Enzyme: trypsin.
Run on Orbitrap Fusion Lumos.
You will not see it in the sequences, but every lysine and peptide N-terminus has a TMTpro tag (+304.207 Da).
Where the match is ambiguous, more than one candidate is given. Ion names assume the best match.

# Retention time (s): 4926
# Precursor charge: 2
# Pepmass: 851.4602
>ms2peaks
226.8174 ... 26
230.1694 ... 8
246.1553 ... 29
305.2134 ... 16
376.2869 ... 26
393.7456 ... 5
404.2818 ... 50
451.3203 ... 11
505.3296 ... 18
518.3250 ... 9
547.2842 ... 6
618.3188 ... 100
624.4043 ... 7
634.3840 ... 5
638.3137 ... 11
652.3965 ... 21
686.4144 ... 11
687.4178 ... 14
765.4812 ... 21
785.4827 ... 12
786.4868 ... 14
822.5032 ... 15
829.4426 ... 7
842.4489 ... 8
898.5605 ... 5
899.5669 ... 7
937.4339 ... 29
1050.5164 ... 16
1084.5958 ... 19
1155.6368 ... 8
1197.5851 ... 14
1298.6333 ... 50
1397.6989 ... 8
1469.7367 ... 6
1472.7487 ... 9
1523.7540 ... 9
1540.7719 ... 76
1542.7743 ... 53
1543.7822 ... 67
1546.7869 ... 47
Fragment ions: 246.1553 y2, 305.2134 cleaved tag, 376.2869 a1, 404.2818 b1, 505.3296 b2, 547.2842 y5, 618.3188 y6, 624.4043 a3, 634.3840 b3-H2O, 652.3965 b3, 765.4812 b4, 822.5032 b5, 842.4489 parent-H2O++, 937.4339 y9, 1050.5164 y10, 1084.5958 b7, 1155.6368 b8, 1197.5851 y11, 1298.6333 y12
Top candidate: VTFLGFDAATEAR - firm
Chemical formula: C71[13C]7H121N17[15N]2O23; Intensity explained: 52%; Bonds covered: 8 of 12; Residues whose order the peaks leave open: F6-D7, A9-E11, A12-R13